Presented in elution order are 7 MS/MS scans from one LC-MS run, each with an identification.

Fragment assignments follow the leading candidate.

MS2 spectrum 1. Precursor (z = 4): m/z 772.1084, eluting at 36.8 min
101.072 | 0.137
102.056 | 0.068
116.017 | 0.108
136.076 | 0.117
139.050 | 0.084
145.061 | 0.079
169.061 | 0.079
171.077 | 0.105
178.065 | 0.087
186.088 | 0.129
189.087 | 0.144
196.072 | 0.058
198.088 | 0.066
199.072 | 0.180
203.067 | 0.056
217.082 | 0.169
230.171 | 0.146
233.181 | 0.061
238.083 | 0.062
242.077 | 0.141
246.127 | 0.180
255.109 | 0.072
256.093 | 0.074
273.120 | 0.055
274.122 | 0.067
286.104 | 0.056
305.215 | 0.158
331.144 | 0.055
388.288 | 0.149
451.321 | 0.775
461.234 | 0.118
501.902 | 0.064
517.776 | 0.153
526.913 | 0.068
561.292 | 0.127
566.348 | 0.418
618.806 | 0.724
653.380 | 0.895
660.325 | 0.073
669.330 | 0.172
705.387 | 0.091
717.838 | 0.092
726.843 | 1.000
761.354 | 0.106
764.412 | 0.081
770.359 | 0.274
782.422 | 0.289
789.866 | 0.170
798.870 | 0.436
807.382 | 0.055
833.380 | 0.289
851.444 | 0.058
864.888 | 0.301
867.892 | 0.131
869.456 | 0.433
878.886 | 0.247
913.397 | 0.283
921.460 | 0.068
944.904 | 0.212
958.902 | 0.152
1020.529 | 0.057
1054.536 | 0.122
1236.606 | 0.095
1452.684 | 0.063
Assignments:
y1 +K[TMTpro]: 451.321
y2 +D: 566.348
y3 +S: 653.380
y4 +E: 782.422
y5 +S: 869.456
y7 +GQ: 1054.536
b3 +[TMTpro]-ERD: 705.387
b5 +SE: 921.460
b5++: 461.234
b6++ +L: 517.776
b7++ +S: 561.292
b8 +D: 1236.606
b8++: 618.806
b9++ +T: 669.330
b10 +D: 1452.684
b10++: 726.843
b11++ +S: 770.359
b12++ +G: 798.870
b13++ +C[Carbamidomethyl]: 878.886
b14++ +C[Carbamidomethyl]: 958.902
y4-H2O: 764.412
y5-H2O: 851.444
b9-H2O++: 660.325
b10-H2O++: 717.838
b11-H2O++: 761.354
b12-H2O++: 789.866
int. SG: 145.061
int. GQ: 186.088
int. SE-CO: 189.087
int. SE-H2O: 199.072
int. DS: 203.067
int. SE: 217.082
int. C[Carbamidomethyl]L-CO: 246.127
int. GQS-H2O: 255.109
int. GQS: 273.120
int. C[Carbamidomethyl]L: 274.122
int. C[Carbamidomethyl]LG: 331.144
imm. Q: 101.072
imm. E: 102.056
intact tag: 305.215
Leading candidate: [TMTpro]-ERDSELSDTDSGC[Carbamidomethyl]C[Carbamidomethyl]LGQSESDK[TMTpro] as its M+2 isotope - 99%
Explained intensity: 75%
Measured neutral mass: 3084.404 Da (M+2 peak)

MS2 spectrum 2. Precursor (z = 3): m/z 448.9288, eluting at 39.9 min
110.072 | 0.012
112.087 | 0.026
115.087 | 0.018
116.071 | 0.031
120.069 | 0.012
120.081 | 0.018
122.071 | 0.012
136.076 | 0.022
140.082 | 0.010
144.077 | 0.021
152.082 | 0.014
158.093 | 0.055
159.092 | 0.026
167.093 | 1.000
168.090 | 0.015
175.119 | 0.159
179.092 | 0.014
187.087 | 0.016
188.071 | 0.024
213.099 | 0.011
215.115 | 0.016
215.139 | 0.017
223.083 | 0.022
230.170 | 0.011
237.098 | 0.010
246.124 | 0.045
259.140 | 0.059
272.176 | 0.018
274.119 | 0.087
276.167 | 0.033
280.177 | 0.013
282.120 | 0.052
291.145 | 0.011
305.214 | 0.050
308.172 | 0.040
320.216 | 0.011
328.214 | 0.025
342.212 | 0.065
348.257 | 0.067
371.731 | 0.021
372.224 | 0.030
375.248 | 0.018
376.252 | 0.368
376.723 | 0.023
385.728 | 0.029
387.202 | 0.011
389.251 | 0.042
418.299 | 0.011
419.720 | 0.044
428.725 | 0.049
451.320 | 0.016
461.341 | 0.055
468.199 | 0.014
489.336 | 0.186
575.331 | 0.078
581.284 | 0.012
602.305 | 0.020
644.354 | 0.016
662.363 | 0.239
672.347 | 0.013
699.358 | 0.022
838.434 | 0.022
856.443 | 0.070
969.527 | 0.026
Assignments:
y1 +R: 175.119
y2 +T: 276.167
y3 +L: 389.251
y4 +W: 575.331
y5 +S: 662.363
y6 +H[Carbamidomethyl]: 856.443
y6++: 428.725
y7 +I: 969.527
b1 +[TMTpro]-A: 376.252
b2 +I: 489.336
b3++ +H[Carbamidomethyl]: 342.212
b4++ +S: 385.728
y1-NH3: 158.093
y2-NH3: 259.140
y3-NH3: 372.224
y5-H2O: 644.354
y6-H2O: 838.434
y6-H2O++: 419.720
b4-H2O++: 376.723
a1: 348.257
a2: 461.341
int. LT: 215.139
int. SW-CO: 246.124
int. SW: 274.119
int. IH[Carbamidomethyl]-CO: 280.177
int. H[Carbamidomethyl]S: 282.120
int. IH[Carbamidomethyl]: 308.172
int. SWL: 387.202
int. H[Carbamidomethyl]SW: 468.199
int. IH[Carbamidomethyl]SW: 581.284
imm. H: 110.072
imm. R-NH3: 112.087
imm. W: 159.092
intact tag: 305.214
Leading candidate: [TMTpro]-AIH[Carbamidomethyl]SWLTR - 90%
Mass error: +0.8 ppm
Explained intensity: 59%
Measured neutral mass: 1343.765 Da

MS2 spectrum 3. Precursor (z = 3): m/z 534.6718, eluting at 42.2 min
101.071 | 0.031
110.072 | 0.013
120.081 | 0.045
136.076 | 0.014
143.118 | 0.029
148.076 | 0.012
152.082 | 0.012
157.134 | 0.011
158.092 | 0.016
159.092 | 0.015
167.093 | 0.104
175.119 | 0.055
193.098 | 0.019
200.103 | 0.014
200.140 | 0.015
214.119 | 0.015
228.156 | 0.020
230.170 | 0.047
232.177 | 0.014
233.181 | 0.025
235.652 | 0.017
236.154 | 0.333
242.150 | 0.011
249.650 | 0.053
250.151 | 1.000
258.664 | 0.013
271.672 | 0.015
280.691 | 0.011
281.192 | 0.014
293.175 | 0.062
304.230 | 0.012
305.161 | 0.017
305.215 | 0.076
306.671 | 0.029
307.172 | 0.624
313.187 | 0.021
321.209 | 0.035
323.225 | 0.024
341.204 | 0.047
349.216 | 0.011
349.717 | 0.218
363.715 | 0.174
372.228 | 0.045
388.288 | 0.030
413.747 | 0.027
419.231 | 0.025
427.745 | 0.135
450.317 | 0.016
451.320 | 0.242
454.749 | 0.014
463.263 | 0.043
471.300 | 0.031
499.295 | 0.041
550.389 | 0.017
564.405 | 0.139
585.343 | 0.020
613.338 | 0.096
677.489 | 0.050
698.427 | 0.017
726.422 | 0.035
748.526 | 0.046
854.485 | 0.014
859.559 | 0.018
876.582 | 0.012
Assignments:
y1 +K[TMTpro]: 451.320
y2 +L: 564.405
y3 +L: 677.489
y4 +A: 748.526
y5 +Q: 876.582
b1 +[TMTpro]-H[Carbamidomethyl]: 499.295
b1++: 250.151
b2 +N: 613.338
b2++: 307.172
b3 +I: 726.422
b3++: 363.715
b4 +Q: 854.485
b4++: 427.745
b5++ +A: 463.263
y5-NH3: 859.559
b4-NH3++: 419.231
b5-NH3++: 454.749
a1: 471.300
a2: 585.343
a3: 698.427
int. QA: 200.103
int. IQ: 242.150
int. IQA: 313.187
imm. Q: 101.071
imm. H: 110.072
intact tag: 305.215
Leading candidate: [TMTpro]-H[Carbamidomethyl]NIQALLK[TMTpro] - 90%
Mass error: +1.6 ppm
Explained intensity: 66%
Measured neutral mass: 1600.994 Da

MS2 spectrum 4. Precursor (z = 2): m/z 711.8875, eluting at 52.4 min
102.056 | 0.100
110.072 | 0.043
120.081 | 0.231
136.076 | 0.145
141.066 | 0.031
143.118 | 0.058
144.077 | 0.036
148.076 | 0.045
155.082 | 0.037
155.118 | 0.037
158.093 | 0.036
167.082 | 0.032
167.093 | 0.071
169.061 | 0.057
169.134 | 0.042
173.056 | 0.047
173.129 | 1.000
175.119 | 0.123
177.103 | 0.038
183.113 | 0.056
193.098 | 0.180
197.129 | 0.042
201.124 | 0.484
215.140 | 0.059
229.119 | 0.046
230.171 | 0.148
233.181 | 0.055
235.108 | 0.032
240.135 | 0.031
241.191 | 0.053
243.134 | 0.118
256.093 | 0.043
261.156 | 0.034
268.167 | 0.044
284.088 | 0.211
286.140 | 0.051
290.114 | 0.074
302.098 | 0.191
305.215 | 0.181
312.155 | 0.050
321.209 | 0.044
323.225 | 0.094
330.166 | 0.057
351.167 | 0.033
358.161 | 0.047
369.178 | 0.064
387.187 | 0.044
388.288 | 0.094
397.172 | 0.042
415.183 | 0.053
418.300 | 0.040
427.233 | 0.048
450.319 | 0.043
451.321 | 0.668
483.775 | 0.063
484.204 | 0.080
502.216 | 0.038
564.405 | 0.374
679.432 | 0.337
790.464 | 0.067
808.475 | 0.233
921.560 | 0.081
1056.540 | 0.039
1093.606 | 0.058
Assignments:
y1 +K[TMTpro]: 451.321
y2 +L: 564.405
y3 +D: 679.432
y4 +E: 808.475
y5 +L: 921.560
y7 +GD: 1093.606
b2 +SL: 201.124
b3 +E: 330.166
b4 +G: 387.187
b5 +D: 502.216
y4-H2O: 790.464
b2-H2O: 183.113
b3-H2O: 312.155
b4-H2O: 369.178
b5-H2O: 484.204
a2: 173.129
int. GD: 173.056
int. LE-CO: 215.140
int. DL: 229.119
int. LE: 243.134
int. EGD-H2O: 284.088
int. GDL: 286.140
int. EGD: 302.098
int. DLE: 358.161
int. LEGD: 415.183
imm. E: 102.056
intact tag: 305.215
Leading candidate: SLEGDLEDLK[TMTpro] - 99%
Mass error: +2.1 ppm
Explained intensity: 67%
Measured neutral mass: 1421.760 Da

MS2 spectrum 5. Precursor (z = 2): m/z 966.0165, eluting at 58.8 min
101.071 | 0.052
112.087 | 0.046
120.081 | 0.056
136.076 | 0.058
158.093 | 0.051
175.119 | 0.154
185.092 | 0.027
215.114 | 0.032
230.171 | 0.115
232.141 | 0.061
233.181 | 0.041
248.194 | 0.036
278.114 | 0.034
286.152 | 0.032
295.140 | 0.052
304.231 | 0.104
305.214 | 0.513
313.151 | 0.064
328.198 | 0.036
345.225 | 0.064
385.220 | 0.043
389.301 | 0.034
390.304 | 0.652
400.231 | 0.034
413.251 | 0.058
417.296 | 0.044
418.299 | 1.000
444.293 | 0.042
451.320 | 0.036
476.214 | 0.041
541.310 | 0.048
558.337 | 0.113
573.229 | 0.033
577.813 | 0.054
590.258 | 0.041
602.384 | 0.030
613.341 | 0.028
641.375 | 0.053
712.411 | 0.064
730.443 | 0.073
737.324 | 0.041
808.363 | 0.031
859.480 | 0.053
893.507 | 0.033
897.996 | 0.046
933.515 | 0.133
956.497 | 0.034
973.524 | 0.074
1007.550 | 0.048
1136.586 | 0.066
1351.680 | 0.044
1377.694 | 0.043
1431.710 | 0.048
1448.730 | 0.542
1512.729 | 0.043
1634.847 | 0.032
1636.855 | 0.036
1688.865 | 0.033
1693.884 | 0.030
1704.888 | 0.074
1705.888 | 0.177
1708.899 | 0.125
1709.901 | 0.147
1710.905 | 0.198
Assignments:
y1 +R: 175.119
y2 +G: 232.141
y3 +L: 345.225
y4 +V: 444.293
y5 +N: 558.337
y13: 1512.729
b1 +[TMTpro]-L: 418.299
b3 +PS: 602.384
b4 +Q: 730.443
b5 +Y: 893.507
b6 +N: 1007.550
y1-NH3: 158.093
y2-NH3: 215.114
y3-NH3: 328.198
y5-NH3: 541.310
y6-CH4SO: 641.375
y7-CH4SO: 712.411
y8-CH4SO: 859.480
y9-CH4SO: 973.524
y10-CH4SO: 1136.586
y12-CH4SO: 1351.680
y13-CH4SO: 1448.730
a1: 390.304
precursor-CH4SO++: 933.515
int. PS: 185.092
int. YN: 278.114
int. PSQ-H2O: 295.140
int. PSQ: 313.151
int. PSQY: 476.214
int. PSQYN: 590.258
int. PSQYNF: 737.324
imm. Q: 101.071
imm. R-NH3: 112.087
imm. F: 120.081
imm. Y: 136.076
intact tag: 305.214
Leading candidate: [TMTpro]-LPSQYNFAM[Oxidation]NVLGR as its M+1 isotope - 99%
Explained intensity: 72%
Measured neutral mass: 1930.018 Da (M+1 peak)

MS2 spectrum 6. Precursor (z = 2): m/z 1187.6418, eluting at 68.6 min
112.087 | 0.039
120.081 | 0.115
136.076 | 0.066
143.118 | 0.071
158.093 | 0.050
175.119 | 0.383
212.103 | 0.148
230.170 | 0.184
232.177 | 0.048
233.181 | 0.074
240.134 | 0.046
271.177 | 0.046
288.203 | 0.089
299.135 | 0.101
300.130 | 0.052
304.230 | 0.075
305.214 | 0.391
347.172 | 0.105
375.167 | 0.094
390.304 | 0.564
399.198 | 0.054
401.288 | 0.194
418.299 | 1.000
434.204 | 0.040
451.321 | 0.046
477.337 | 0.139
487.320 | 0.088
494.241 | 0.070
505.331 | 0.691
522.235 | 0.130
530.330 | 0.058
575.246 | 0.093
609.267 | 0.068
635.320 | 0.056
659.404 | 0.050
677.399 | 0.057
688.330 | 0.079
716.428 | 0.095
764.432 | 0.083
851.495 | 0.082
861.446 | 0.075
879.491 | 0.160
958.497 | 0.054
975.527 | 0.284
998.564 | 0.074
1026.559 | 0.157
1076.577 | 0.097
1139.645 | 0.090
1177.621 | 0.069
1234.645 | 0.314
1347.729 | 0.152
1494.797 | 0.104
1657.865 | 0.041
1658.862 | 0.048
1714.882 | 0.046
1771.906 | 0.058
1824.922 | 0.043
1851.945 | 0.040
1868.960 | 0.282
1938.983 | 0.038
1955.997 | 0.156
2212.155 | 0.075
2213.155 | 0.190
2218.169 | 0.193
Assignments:
y1 +R: 175.119
y2 +I: 288.203
y3 +L: 401.288
y4 +E: 530.330
y5 +F: 677.399
y6 +S: 764.432
y8 +PN: 975.527
y9 +T: 1076.577
y10 +T: 1177.621
y11 +G: 1234.645
y12 +I: 1347.729
y13 +F: 1494.797
y14 +Y: 1657.865
y15 +G: 1714.882
y16 +G: 1771.906
y17 +P: 1868.960
y18 +S: 1955.997
b1 +[TMTpro]-L: 418.299
b2 +S: 505.331
b4 +PG: 659.404
b5 +G: 716.428
b6 +Y: 879.491
b7 +F: 1026.559
b8 +I: 1139.645
y1-NH3: 158.093
y2-NH3: 271.177
y7-NH3: 861.446
y8-NH3: 958.497
y17-NH3: 1851.945
b2-H2O: 487.320
a1: 390.304
a2: 477.337
a6: 851.495
a7: 998.564
int. PN: 212.103
int. PNS: 299.135
int. PGGY: 375.167
int. PGGYF: 522.235
int. PNSFE: 575.246
int. PGGYFI: 635.320
int. PNSFEL: 688.330
imm. R-NH3: 112.087
imm. F: 120.081
imm. Y: 136.076
intact tag: 305.214
y14 13C: 1658.862
Leading candidate: [TMTpro]-LSPGGYFIGTTPNSFELIR as its M+1 isotope - 99%
Explained intensity: 83%
Measured neutral mass: 2373.269 Da (M+1 peak)

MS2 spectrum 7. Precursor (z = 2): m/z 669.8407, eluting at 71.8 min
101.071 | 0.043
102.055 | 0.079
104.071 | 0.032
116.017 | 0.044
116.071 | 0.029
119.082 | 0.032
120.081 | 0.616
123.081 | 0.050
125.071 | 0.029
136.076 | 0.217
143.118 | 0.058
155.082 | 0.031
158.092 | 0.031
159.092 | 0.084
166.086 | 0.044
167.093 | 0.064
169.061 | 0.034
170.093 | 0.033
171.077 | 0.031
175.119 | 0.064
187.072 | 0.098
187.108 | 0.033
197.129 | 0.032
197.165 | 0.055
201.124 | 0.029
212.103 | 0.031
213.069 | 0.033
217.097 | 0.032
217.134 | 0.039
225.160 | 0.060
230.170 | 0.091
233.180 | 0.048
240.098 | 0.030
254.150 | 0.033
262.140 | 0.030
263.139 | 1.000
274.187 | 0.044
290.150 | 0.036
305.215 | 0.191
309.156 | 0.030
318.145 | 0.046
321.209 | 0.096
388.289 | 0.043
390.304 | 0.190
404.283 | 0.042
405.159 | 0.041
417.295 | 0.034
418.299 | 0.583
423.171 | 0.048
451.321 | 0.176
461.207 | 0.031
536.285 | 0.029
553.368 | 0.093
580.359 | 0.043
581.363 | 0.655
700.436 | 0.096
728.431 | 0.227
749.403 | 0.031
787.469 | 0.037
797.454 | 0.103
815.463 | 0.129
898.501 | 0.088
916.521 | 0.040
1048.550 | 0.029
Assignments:
y1 +F: 166.086
y2 +P: 263.139
y3 +C[Carbamidomethyl]: 423.171
b1 +[TMTpro]-L: 418.299
b2 +Y: 581.363
b3 +F: 728.431
b4 +S: 815.463
y3-H2O: 405.159
b4-H2O: 797.454
b5-H2O: 898.501
a1: 390.304
a2: 553.368
a3: 700.436
a4: 787.469
imm. F: 120.081
imm. Y: 136.076
intact tag: 305.215
Leading candidate: [TMTpro]-LYFSTC[Carbamidomethyl]PF - 99%
Mass error: +1.3 ppm
Explained intensity: 67%
Measured neutral mass: 1337.667 Da

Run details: organism=Homo sapiens. Experimental condition: strain: HEK293; material: cells; fraction: 18. Proteolytic enzyme: trypsin. The fragmentation method was HCD, and the measurements were made on Q Exactive.